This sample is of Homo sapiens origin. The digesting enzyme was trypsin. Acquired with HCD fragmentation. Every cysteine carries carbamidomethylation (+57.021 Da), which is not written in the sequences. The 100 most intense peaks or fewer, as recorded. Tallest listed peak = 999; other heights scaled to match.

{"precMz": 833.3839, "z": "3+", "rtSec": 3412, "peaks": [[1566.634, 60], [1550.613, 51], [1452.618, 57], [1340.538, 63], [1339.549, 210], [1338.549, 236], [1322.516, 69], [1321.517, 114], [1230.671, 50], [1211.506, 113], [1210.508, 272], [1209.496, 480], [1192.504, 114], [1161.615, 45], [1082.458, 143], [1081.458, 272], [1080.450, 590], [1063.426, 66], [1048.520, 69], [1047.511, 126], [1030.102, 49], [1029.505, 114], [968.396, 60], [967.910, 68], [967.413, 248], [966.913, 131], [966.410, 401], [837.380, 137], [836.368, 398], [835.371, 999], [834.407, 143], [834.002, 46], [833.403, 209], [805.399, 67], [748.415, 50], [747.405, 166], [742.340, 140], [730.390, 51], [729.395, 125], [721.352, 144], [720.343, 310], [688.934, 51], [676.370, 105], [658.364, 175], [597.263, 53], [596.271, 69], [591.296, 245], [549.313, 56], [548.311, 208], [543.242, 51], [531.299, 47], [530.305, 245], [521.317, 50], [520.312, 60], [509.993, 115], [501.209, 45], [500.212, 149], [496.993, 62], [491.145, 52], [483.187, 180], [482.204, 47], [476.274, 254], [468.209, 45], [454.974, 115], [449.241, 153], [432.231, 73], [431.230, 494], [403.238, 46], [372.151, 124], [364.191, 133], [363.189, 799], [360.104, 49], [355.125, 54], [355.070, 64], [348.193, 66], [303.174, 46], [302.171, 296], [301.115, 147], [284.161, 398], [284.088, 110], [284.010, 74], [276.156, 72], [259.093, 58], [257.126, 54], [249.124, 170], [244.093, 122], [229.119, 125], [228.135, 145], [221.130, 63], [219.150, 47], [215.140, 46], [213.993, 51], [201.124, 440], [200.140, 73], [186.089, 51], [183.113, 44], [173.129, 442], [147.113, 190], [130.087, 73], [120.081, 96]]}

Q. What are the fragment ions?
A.
mz,ion
835.37,y(7)
363.19,y(3)
1080.45,y(9)
431.23,b(4)-H2O
1209.50,y(10)
173.13,a(2)
201.12,b(2)
966.41,y(8)
836.37,y(7) 13C
284.16,b(3)-H2O
720.34,y(6)
302.17,b(3)
1081.46,y(9) 13C
1210.51,y(10) 13C
476.27,y(4)
967.41,y(8) 13C
591.30,y(5)
530.31,b(5)-H2O
1338.55,y(11)
1339.55,y(11) 13C
548.31,b(5)
147.11,y(1)
658.36,b(6)-H2O
249.12,TF internal
747.41,b(7)
449.24,b(4)
301.12,GQD internal
228.14,VQ internal
721.35,y(6) 13C
1082.46,y(9) 13C2
364.19,y(3) 13C
1047.51,b(10)
729.40,b(7)-H2O
229.12,DL internal
372.15,AGQD internal
244.09,QD internal
1029.51,b(10)-H2O
1321.52,y(11)-NH3
1211.51,y(10) 13C2
676.37,b(6)
120.08,immonium F
432.23,b(4)-H2O 13C
130.09,y(1)-NH3
200.14,VQ-CO internal
276.16,y(2)
1322.52,y(11)-NH3 13C
1048.52,b(10) 13C
1063.43,y(9)-NH3
348.19,TFV internal
221.13,TF-CO internal
520.31,a(5)
1566.63,y(13)
259.09,EE internal
549.31,b(5) 13C
257.13,QAG internal
491.15,MDED internal
186.09,GQ internal
748.42,b(7) 13C
360.10,DED internal
215.14,LT internal
303.17,b(3) 13C
183.11,b(2)-H2O

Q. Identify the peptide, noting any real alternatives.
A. {"SLTFVQAGQDLEENMDEDISEK": 0.99}

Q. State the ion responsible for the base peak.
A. Peak m/z 835.371 -> y(7): the last 7 residues (DEDISEK), charge 1+.

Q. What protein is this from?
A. NudC domain-containing protein 1 (NUDCD1, Q96RS6), residues 251 to 272.

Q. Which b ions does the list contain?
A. b2, b3, b4, b5, b6, b7 and b10.